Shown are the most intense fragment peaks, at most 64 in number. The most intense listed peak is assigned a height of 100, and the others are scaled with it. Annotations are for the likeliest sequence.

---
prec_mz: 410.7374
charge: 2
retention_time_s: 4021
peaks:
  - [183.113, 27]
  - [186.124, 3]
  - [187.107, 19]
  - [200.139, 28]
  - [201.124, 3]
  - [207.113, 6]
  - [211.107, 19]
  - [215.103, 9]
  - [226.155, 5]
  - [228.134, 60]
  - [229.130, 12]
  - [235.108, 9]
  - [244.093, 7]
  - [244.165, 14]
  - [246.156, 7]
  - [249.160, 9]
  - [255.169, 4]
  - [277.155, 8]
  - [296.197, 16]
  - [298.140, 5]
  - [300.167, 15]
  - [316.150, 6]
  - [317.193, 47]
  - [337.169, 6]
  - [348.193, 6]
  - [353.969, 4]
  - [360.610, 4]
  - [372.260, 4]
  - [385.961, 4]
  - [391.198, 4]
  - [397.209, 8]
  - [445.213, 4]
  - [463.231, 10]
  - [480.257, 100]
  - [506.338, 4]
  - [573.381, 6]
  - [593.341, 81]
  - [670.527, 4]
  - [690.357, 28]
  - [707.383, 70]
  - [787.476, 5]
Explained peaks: [(200.139, "a2"), (207.113, "int YA-CO"), (211.107, "b2-NH3"), (228.134, "b2"), (229.130, "y2-NH3"), (235.108, "int YA"), (246.156, "y2"), (249.160, "int IY-CO"), (277.155, "int IY"), (300.167, "y3-NH3"), (317.193, "y3"), (348.193, "int IYA"), (391.198, "int NIY"), (463.231, "y4-NH3"), (480.257, "y4"), (593.341, "y5"), (690.357, "y6-NH3"), (707.383, "y6")]
Top hit: INIYAAR
ID confidence: almost certain
Modifications: none | Elemental formula: C37H61N11O10 | Calculated mass: 819.4603 Da | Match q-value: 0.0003 | Protein match: Small ribosomal subunit protein uS3 (rpsC, Q8KAH8) | Protein positions: 68-74 | Protein's organism: Chlorobaculum tepidum | Order not fixed by the main ion series: A6-R7

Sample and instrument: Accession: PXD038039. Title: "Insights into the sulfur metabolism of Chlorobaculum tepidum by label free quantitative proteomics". The sample material stems from Chlorobaculum tepidum TLS. Conditions of this sample: material: whole cell lysate; time: 20 hours post incubation. Enzyme: trypsin. The fragments were produced by HCD.